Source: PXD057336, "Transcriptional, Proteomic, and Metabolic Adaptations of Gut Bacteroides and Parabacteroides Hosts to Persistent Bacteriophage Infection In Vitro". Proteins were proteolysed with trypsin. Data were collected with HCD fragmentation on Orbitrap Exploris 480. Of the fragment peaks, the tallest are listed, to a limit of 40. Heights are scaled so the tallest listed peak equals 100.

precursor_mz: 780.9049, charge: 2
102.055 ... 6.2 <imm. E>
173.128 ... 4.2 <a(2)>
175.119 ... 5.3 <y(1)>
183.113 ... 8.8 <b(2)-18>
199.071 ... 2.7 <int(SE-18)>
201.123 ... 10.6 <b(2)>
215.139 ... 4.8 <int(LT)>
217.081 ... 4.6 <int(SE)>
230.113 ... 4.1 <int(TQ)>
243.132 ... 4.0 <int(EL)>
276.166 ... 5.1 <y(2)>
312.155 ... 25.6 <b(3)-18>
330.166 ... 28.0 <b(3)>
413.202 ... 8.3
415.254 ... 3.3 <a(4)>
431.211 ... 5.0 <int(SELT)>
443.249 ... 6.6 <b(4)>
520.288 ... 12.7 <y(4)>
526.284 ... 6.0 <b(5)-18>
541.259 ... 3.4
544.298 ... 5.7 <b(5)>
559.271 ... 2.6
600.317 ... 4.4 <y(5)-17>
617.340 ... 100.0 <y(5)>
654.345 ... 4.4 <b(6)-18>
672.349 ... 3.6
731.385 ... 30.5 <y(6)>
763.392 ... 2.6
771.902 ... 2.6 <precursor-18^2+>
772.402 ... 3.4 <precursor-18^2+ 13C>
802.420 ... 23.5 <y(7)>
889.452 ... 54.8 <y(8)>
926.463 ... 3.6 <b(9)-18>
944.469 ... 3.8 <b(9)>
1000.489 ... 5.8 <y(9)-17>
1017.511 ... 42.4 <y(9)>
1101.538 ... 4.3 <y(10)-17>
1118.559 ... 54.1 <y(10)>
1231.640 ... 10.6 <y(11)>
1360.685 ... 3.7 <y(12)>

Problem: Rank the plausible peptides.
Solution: LSELTQSANPPFTR (0.99)